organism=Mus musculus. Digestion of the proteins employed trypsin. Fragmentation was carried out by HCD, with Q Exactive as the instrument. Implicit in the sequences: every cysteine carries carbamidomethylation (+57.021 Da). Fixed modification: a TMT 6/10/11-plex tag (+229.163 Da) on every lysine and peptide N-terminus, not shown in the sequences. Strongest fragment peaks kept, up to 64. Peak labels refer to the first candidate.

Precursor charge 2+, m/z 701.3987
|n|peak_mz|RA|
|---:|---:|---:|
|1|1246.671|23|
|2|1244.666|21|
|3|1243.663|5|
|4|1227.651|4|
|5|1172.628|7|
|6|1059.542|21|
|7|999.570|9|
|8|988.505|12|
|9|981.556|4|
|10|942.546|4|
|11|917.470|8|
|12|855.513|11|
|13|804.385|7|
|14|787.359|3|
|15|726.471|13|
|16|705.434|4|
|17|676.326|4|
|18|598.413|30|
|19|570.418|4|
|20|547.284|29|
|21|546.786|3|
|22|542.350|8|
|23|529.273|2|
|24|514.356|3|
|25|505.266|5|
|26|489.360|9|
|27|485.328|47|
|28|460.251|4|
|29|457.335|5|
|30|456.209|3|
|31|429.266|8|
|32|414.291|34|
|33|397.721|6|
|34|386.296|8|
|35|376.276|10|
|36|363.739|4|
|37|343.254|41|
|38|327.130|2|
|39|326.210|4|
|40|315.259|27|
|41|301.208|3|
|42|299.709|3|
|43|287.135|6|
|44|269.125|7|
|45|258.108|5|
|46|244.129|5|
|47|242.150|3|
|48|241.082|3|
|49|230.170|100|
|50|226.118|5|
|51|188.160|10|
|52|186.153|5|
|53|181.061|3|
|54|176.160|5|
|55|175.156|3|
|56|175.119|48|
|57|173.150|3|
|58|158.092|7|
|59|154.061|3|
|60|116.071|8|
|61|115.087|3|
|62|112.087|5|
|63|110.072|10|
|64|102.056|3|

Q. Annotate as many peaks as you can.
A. 175.119 y1; 460.251 y4; 547.284 y5; 676.326 y6; 804.385 y7; 917.470 y8; 988.505 y9; 1059.542 y10; 343.254 b1; 414.291 b2; 485.328 b3; 598.413 b4; 726.471 b5; 855.513 b6; 942.546 b7; 999.570 b8; 158.092 y1-NH3; 287.135 y2-NH3; 529.273 y5-H2O; 787.359 y7-NH3; 981.556 b8-H2O; 315.259 a1; 386.296 a2; 457.335 a3; 570.418 a4; 226.118 int. SGV-H2O; 242.150 int. IQ; 244.129 int. SGV; 258.108 int. QE; 102.056 imm. E; 112.087 imm. R-NH3; 230.170 intact tag

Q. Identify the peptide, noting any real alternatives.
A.
1. LAAIQESGVER (99%)

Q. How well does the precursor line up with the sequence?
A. Expected m/z 701.3986; deviation +0.2 ppm.

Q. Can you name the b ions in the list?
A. b1, b2, b3, b4, b5, b6, b7 and b8.